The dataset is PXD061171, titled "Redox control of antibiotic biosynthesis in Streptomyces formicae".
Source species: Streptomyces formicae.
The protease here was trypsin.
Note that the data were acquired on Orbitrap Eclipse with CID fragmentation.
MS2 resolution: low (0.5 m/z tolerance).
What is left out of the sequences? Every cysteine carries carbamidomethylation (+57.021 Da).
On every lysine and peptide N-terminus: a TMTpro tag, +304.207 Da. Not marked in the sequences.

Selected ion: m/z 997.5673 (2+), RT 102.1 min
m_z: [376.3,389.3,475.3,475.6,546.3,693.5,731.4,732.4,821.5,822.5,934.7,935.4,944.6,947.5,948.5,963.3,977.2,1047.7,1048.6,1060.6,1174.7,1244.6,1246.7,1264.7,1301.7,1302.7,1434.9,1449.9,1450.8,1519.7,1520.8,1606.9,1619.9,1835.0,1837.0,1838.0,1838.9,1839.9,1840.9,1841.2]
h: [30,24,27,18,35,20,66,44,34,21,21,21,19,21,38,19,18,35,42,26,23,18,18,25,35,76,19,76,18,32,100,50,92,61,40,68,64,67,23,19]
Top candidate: AVAFGALLSEGIGDTIR
Confidence in the match: high
Also possible: nothing close
Modified residues: only the fixed ones | Theoretical neutral mass: 1993.1169 Da | Mass error: +1.6 ppm | From protein: 4-hydroxy-3-methylbut-2-en-1-yl diphosphate synthase (flavodoxin) (ispG, A0A291QKR2) | Measured neutral mass: 1993.120 Da
Peak annotations: y3 at 389.3, y7 at 731.4, y9 at 947.5, y10 at 1060.6, y12 at 1244.6, y13 at 1301.7, y15 at 1519.7, b1 at 376.3, b2 at 475.3, b3 at 546.3, b4 at 693.5, b6 at 821.5, b7 at 934.7, b8 at 1047.7, b10-NH3 at 1246.7, b11-H2O at 1302.7, b6 iso1 at 822.5